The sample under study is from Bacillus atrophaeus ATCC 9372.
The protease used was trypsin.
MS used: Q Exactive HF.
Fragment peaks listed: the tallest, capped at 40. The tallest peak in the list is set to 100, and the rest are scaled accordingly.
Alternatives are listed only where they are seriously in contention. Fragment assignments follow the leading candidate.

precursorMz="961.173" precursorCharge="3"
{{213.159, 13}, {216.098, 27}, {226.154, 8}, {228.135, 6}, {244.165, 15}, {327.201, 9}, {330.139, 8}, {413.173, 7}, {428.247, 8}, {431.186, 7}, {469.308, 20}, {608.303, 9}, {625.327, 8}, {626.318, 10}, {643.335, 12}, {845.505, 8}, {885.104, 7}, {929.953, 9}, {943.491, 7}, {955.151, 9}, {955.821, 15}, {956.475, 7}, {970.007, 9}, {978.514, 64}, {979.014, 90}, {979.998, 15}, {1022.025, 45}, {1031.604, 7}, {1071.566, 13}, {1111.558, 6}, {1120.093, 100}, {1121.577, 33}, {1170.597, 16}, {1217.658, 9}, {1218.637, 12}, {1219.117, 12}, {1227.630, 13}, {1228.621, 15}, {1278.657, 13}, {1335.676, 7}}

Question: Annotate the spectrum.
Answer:
1120.093,y20++
979.014,y17++ iso1
978.514,y17++
1022.025,y18++
216.098,int(NT)
469.308,y4
1170.597,y21++
244.165,y2
1071.566,y19++
1278.657,b13
213.159,b2
1227.630,y22++
1219.117,y22-NH3++
643.335,b6
1218.637,y22-H2O++
626.318,b6-NH3
970.007,y17-NH3++
1217.658,y10
327.201,b3
955.151,p-H2O+++
625.327,b6-H2O
845.505,y7
226.154,y2-H2O
428.247,b4
330.139,int(NTN)
1031.604,y8
431.186,int(NTNT)
1111.558,y20-NH3++
228.135,int(LN)

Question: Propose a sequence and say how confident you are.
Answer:
- VLNTNTPVSPPASEEKGEWFTKPKPK [0.99]